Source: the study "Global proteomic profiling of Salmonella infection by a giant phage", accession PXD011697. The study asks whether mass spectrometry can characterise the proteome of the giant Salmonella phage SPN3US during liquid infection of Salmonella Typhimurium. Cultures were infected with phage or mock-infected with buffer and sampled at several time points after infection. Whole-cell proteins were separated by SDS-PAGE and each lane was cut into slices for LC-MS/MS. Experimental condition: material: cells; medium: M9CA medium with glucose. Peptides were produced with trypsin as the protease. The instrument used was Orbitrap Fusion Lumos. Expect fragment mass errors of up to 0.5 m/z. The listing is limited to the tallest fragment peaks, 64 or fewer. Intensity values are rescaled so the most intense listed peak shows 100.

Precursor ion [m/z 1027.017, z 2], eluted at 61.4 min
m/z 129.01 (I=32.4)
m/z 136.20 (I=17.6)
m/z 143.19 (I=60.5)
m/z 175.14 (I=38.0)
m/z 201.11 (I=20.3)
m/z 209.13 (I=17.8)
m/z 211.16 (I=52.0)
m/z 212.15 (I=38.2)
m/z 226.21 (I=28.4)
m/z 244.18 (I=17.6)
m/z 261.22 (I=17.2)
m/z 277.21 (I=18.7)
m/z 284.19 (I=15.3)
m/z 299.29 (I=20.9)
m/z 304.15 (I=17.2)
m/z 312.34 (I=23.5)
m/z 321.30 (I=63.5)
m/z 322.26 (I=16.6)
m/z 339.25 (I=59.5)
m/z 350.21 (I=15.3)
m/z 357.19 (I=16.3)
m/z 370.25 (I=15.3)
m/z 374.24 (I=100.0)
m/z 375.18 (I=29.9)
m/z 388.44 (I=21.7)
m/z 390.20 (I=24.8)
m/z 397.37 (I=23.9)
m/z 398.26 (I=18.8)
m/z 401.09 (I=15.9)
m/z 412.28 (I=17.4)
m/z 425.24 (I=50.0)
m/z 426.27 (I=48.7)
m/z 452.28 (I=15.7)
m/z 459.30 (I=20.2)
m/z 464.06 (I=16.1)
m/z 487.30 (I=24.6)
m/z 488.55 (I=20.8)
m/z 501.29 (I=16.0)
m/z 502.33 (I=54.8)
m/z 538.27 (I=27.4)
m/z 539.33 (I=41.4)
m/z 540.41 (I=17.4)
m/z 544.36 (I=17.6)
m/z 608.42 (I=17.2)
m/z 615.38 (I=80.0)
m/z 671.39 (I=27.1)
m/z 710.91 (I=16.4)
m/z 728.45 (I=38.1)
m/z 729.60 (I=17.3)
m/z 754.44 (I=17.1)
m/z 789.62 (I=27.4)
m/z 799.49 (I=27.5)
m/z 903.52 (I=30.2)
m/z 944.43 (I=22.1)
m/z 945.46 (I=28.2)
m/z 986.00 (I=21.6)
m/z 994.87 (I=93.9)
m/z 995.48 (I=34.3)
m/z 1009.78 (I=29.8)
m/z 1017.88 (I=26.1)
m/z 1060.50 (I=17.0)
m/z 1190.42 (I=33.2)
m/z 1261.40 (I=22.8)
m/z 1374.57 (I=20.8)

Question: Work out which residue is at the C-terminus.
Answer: The residue is arginine (R).

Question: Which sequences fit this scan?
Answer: KPLYILATADEETSM(+15.99)AGAR (99%)

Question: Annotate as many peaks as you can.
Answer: immonium Y 136.20, y1 175.14, b2-17 209.13, b2 226.21, b3-18 321.30, b3 339.25, y4-17 357.19, y4 374.24, y4 13C 375.18, b4 502.33, y6 or b11(2+) 608.42, b5 615.38, b6 728.45, b6 13C 729.60, b7 799.49, precursor-18(2+) 1017.88